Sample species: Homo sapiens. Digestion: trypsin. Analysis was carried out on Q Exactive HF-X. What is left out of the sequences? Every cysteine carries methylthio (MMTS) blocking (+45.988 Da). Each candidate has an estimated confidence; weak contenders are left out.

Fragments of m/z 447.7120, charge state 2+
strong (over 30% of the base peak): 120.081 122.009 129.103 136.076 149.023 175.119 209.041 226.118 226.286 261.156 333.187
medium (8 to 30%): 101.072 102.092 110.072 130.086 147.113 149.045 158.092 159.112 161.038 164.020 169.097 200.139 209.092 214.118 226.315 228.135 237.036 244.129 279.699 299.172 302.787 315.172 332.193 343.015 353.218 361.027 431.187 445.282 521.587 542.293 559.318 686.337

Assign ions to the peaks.
147.113 [y1], 261.156 [y2], 332.193 [y3], 445.282 [y4], 559.318 [y5], 237.036 [b2], 129.103 [y1-H2O], 130.086 [y1-NH3], 244.129 [y2-NH3], 542.293 [y5-NH3], 122.009 [a1], 209.041 [a2], 299.172 [int. NLA]

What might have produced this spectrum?
CSVNLANK 99%

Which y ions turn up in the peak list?
y1, y2, y3, y4 and y5.